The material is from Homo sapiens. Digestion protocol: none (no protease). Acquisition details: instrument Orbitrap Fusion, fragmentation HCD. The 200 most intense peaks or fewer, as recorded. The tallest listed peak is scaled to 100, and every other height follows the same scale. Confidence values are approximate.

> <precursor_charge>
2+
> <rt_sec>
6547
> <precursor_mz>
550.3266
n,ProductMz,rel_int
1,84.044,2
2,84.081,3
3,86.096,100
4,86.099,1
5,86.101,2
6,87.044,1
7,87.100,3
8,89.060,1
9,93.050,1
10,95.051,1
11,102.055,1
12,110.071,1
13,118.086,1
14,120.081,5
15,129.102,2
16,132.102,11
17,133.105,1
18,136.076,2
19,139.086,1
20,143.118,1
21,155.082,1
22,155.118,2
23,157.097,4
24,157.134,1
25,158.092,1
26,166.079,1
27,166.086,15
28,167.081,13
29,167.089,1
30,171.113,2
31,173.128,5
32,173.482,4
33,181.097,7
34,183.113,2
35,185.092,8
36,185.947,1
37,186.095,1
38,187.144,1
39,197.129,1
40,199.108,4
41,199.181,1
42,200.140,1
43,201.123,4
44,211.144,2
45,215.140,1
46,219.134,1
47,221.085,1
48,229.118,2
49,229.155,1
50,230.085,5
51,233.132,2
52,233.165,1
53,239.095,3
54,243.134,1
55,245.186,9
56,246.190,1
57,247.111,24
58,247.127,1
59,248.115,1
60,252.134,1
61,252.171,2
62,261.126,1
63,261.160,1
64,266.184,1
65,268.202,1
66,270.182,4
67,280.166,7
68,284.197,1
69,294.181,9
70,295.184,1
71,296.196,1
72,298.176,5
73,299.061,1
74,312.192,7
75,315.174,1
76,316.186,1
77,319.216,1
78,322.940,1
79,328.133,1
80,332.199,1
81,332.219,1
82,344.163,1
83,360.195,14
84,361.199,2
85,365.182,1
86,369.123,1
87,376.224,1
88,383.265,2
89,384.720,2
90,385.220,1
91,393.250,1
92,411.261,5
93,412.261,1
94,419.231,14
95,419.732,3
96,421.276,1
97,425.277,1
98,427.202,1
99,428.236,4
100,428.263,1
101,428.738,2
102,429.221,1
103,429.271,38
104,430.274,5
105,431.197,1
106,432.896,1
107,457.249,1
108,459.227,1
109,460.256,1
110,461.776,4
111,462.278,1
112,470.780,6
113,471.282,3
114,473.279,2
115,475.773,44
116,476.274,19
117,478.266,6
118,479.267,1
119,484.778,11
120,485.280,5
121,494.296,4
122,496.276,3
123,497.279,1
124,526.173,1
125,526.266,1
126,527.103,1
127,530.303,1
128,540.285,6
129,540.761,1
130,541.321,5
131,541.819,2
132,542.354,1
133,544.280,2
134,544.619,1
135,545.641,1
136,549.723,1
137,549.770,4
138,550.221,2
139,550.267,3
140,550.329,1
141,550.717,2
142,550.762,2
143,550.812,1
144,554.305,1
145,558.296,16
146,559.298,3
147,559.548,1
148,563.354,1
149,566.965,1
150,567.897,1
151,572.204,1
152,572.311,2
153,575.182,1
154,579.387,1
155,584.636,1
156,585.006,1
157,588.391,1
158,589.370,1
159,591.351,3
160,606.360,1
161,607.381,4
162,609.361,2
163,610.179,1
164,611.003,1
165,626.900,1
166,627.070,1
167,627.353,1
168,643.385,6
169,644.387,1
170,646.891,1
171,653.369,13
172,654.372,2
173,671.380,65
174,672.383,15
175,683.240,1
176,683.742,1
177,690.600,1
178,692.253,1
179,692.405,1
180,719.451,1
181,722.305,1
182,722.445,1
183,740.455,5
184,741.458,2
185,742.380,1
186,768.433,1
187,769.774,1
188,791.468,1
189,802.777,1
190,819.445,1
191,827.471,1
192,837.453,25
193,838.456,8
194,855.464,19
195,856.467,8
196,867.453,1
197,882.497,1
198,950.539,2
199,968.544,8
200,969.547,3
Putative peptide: VM(+15.99)IPTLPSIL (confidence 0.99)
PTMs: oxidation on M2; Calculated mass: 1098.6359 Da; Error: +2.5 ppm; Matched intensity: 65%; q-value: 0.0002; Neutral mass: 1098.639 Da
Peaks accounted for:
132.102,y1+
245.186,y2+
332.219,y3+
429.271,y4+
542.354,y5+
740.455,y7+
247.111,b2+
360.195,b3+
457.249,b4+
558.296,b5+
671.380,b6+
768.433,b7+
855.464,b8+
968.544,b9+
411.261,y4-H2O+
722.445,y7-H2O+
183.113,b2-CH4SO+
296.196,b3-CH4SO+
393.250,b4-CH4SO+
494.296,b5-CH4SO+
540.285,b5-H2O+
607.381,b6-CH4SO+
653.369,b6-H2O+
791.468,b8-CH4SO+
837.453,b8-H2O+
950.539,b9-H2O+
332.199,a3+
530.303,a5+
643.385,a6+
827.471,a8+
541.321,p-H2O++
550.329,p++
157.097,int. PS-CO
167.081,int. PS-H2O
171.113,int. PT-CO
173.128,int. SI-CO
181.097,int. PT-H2O
185.092,int. PS
187.144,int. TL-CO
197.129,int. TL-H2O
199.108,int. PT
201.123,int. SI
211.144,int. IP
215.140,int. TL
233.132,int. M(+15.99)I-CO
261.126,int. M(+15.99)I
280.166,int. LPS-H2O
294.181,int. IPT-H2O
298.176,int. LPS
312.192,int. IPT
425.277,int. IPTL
459.227,int. M(+15.99)IPT
496.276,int. PTLPS
609.361,int. PTLPSI
86.096,imm(L/I)
133.105,y1+ isotope
186.095,int. PS isotope
246.190,y2+ isotope
248.115,b2+ isotope
295.184,int. IPT-H2O isotope
361.199,b3+ isotope
412.261,y4-H2O+ isotope
430.274,y4+ isotope
497.279,int. PTLPS isotope
541.819,p-H2O++ isotope
559.298,b5+ isotope
644.387,a6+ isotope
654.372,b6-H2O+ isotope
672.383,b6+ isotope
741.458,y7+ isotope
838.456,b8-H2O+ isotope
856.467,b8+ isotope
969.547,b9+ isotope